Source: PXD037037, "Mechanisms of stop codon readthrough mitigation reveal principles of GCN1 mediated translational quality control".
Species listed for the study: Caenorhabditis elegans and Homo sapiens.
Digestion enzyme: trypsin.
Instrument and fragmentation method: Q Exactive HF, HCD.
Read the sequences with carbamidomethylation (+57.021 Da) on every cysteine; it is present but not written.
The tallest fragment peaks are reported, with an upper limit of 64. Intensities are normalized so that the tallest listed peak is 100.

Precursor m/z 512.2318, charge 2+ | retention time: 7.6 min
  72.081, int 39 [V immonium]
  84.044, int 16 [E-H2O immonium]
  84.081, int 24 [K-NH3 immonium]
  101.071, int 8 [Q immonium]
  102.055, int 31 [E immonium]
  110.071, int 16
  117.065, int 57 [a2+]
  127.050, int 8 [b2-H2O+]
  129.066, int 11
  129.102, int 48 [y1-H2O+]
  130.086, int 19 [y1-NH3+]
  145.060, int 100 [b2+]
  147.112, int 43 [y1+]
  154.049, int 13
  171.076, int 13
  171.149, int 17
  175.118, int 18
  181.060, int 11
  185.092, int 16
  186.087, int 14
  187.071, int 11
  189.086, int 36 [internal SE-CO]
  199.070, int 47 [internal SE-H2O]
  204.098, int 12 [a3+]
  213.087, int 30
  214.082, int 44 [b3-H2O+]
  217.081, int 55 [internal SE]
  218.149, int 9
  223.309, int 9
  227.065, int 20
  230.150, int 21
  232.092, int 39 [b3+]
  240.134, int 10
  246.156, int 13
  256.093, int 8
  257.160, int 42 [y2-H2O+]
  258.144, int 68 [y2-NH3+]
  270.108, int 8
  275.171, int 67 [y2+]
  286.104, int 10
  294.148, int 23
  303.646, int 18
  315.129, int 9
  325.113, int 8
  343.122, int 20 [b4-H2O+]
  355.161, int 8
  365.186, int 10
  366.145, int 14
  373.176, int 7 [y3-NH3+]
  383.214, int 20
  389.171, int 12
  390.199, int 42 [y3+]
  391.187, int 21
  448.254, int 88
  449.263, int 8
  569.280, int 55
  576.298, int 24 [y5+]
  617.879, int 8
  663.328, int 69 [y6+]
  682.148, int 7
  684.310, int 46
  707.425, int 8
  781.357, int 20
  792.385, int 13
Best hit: SGSESSVDQK
Estimated probability: 99%
Molecular formula: C39H66N12O20
Calculated mass: 1022.4516 Da
Precursor mass error: -2.5 ppm
Backbone bonds with an ion: 7 of 9